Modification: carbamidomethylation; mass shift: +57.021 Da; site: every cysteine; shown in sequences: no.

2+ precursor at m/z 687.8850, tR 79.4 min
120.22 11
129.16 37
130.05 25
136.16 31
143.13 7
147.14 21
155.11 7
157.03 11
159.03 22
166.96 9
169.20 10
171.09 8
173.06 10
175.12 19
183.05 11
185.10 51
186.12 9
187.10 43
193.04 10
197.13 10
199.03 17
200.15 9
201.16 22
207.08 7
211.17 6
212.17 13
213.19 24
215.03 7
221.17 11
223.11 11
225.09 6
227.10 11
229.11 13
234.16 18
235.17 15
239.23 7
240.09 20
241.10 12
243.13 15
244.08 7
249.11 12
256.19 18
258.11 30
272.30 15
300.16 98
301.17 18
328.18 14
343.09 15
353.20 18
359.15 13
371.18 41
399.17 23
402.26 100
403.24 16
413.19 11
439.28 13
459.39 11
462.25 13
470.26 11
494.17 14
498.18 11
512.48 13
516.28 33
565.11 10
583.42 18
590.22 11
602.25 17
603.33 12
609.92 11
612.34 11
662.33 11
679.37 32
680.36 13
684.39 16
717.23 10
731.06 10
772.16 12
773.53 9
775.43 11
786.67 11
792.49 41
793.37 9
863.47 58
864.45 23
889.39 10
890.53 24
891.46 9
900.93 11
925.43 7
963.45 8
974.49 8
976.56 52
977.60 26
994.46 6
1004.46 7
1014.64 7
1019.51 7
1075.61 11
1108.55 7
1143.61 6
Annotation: 147.14 y1, 234.16 y2, 402.26 y4, 516.28 y5, 679.37 y6, 792.49 y7, 863.47 y8, 976.56 y9, 1075.61 y10, 187.10 b2, 300.16 b3, 399.17 b4, 583.42 b6, 129.16 y1-18, 662.33 y6-17, 775.43 y7-17, 159.03 a2, 136.16 Y immonium, 403.24 y4 iso1, 680.36 y6 iso1, 793.37 y7 iso1, 864.45 y8 iso1, 977.60 y9 iso1
Interpretation: ADLVLAIYNPASK (99%)
Mods: none
Molecular formula: C63H103N15O19
Theoretical neutral mass: 1373.7555 Da
Mass error: -0.0 ppm
Share of listed intensity explained: 43%
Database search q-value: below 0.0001
Taxon: Mycolicibacterium smegmatis
Precursor neutral mass: 1373.755 Da
Residues the ladder does not order: A1-D2, P10-A11

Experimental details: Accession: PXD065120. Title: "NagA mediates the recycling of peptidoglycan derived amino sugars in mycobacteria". Sample origin: Mycolicibacterium smegmatis. Sample conditions: material: whole cells; medium: Middlebrook 7H9; time: mid-exponential phase (OD600 0.8); genotype: nagA deletion mutant. Protein cleavage by trypsin. The peptides were measured on Orbitrap Fusion. Fragment tolerance: 0.5 m/z.